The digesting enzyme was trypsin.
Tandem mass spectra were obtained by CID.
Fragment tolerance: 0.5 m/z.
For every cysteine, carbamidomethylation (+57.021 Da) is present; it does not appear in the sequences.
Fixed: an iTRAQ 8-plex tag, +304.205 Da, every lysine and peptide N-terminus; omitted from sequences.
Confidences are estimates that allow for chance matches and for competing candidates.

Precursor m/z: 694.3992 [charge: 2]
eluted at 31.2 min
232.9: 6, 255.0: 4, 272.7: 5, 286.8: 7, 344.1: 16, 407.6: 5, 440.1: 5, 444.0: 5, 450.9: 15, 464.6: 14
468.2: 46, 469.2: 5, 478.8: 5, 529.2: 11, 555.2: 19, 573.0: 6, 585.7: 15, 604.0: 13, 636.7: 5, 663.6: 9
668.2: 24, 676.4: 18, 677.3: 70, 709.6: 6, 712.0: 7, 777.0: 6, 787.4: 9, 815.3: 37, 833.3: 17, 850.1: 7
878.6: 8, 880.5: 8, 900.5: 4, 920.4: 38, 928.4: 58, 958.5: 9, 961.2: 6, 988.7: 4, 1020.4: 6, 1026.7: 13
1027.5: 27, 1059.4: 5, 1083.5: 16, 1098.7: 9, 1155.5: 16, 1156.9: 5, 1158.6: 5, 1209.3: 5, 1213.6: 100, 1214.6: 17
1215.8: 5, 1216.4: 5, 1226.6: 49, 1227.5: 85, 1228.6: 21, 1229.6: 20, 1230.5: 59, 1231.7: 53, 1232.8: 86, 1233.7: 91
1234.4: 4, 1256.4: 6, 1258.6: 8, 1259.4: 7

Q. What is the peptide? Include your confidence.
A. YSLFLVADR
Confidence: 0.99

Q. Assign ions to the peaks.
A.
ion	m/z
y3-17	344.1
a1	440.1
b1	468.2
b1 13C	469.2
b2	555.2
b3	668.2
b4	815.3
y7	833.3
a5	900.5
y8	920.4
b5	928.4
b6	1027.5
b8	1213.6
b8 13C	1214.6